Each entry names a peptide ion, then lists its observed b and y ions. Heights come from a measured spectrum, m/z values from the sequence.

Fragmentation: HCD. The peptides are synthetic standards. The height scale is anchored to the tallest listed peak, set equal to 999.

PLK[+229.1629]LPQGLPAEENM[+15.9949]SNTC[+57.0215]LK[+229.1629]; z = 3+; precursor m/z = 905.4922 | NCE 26
376.276 [375] "y1"
453.802 [83] "b6 2+"
482.313 [250] "b7 2+"
489.360 [83] "y2"
538.855 [541] "b8 2+"
568.402 [83] "b3"
587.381 [83] "b9 2+"
622.900 [125] "b10 2+"
649.390 [208] "y3"
681.486 [458] "b4"
687.421 [125] "b11 2+"
750.438 [250] "y4"
751.943 [250] "b12 2+"
808.964 [125] "b13 2+"
819.887 [916] "y12 2+"
864.481 [166] "y5"
882.482 [250] "b14 2+"
925.998 [125] "b15 2+"
951.513 [333] "y6"
1017.495 [208] "y16 2+"
1076.703 [999] "b8"
1098.548 [83] "y7"
1212.591 [166] "y8"
1244.793 [125] "b10"
1341.634 [125] "y9"
1638.766 [250] "y12"

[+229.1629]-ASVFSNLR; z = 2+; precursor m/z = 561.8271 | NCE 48
175.119 [999] "y1"
288.203 [160] "y2"
301.207 [400] "b1"
388.239 [839] "b2"
402.246 [60] "y3"
487.308 [839] "b3"
489.278 [80] "y4"
634.376 [320] "b4"
636.346 [70] "y5"
721.408 [160] "b5"
735.415 [30] "y6"
822.447 [50] "y7"
835.451 [70] "b6"

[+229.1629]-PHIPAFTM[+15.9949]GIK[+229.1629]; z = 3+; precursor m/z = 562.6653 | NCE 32
232.645 [50] "b2 2+"
289.187 [190] "b3 2+"
337.713 [210] "b4 2+"
347.212 [120] "y4 2+"
373.232 [759] "b5 2+"
376.276 [889] "y1"
397.736 [130] "y5 2+"
446.766 [170] "b6 2+"
464.282 [579] "b2"
471.270 [40] "y6 2+"
489.360 [240] "y2"
497.290 [100] "b7 2+"
546.381 [979] "y3"
555.315 [230] "y8 2+"
570.807 [60] "b8 2+"
577.366 [999] "b3"
599.318 [90] "b9 2+"
674.419 [20] "b4"
693.417 [190] "y4"
745.456 [160] "b5"
794.464 [120] "y5"
892.524 [100] "b6"
941.533 [30] "y6"
993.572 [20] "b7"
1109.623 [10] "y8"

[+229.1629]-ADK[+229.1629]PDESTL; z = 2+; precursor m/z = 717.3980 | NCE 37
233.150 [30] "y2"
301.207 [80] "b1"
416.234 [440] "b2"
435.776 [20] "b4 2+"
493.290 [999] "b5 2+"
557.811 [240] "b6 2+"
601.327 [180] "b7 2+"
651.851 [130] "b8 2+"
773.492 [30] "b3"
985.572 [10] "b5"
1018.562 [120] "y7"
1114.615 [10] "b6"
1133.589 [30] "y8"

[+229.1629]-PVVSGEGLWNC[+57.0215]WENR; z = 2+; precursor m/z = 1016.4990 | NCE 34
175.119 [330] "y1"
289.162 [370] "y2"
327.223 [60] "b1"
418.204 [50] "y3"
426.291 [999] "b2"
525.360 [589] "b3"
604.284 [100] "y4"
612.392 [310] "b4"
669.413 [100] "b5"
764.314 [80] "y5"
798.456 [250] "b6"
855.477 [210] "b7"
878.357 [80] "y6"
968.561 [300] "b8"
1064.437 [90] "y7"
1154.641 [90] "b9"
1234.542 [150] "y9"
1268.684 [40] "b10"
1420.606 [70] "y11"
1507.638 [110] "y12"
1606.707 [60] "y13"

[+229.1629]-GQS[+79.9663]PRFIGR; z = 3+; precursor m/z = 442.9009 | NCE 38
175.119 [130] "y1"
232.140 [70] "y2"
287.192 [100] "b1"
324.701 [30] "y5 2+"
345.224 [90] "y3"
373.227 [999] "y6 2+"
415.250 [90] "b2"
418.205 [20] "b5 2+"
492.293 [190] "y4"

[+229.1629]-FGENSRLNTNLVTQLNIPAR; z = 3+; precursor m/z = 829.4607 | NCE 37
175.119 [999] "y1"
343.209 [987] "y3"
377.239 [349] "b1"
434.260 [116] "b2"
456.293 [244] "y4"
460.743 [337] "b6 2+"
563.303 [290] "b3"
570.336 [302] "y5"
574.307 [93] "b8 2+"
624.830 [81] "b9 2+"
677.346 [186] "b4"
681.852 [732] "b10 2+"
683.420 [349] "y6"
738.394 [720] "b11 2+"
764.378 [163] "b5"
787.928 [604] "b12 2+"
811.478 [279] "y7"
838.452 [349] "b13 2+"
902.481 [593] "b14 2+"
905.518 [70] "y16 2+"
912.526 [953] "y8"
959.023 [256] "b15 2+"
962.540 [116] "y17 2+"
1011.595 [488] "y9"
1016.045 [546] "b16 2+"
1055.572 [197] "y19 2+"
1072.587 [128] "b17 2+"
1124.679 [232] "y10"
1147.606 [81] "b8"
1156.632 [209] "b19 2+"
1238.722 [93] "y11"
1339.769 [70] "y12"
1453.812 [81] "y13"
1566.896 [93] "y14"

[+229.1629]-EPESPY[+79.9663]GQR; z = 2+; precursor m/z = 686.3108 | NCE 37
175.119 [340] "y1"
303.178 [40] "y2"
359.213 [999] "b1"
456.266 [30] "b2"
507.208 [50] "y8 2+"
585.308 [250] "b3"
603.229 [10] "y4"
672.340 [340] "b4"
700.281 [180] "y5"
787.313 [300] "y6"
1012.423 [50] "b6"
1013.409 [759] "y8"
1069.444 [30] "b7"
1197.503 [90] "b8"

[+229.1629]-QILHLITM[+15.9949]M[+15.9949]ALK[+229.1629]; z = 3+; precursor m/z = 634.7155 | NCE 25
354.220 [30] "y4 2+"
358.229 [40] "b1"
361.232 [999] "b4 2+"
376.276 [330] "y1"
417.774 [699] "b5 2+"
427.737 [50] "y5 2+"
471.313 [70] "b2"
474.316 [230] "b6 2+"
478.261 [100] "y6 2+"
489.360 [260] "y2"
524.839 [110] "b7 2+"
560.397 [270] "y3"
584.397 [280] "b3"
598.357 [120] "b8 2+"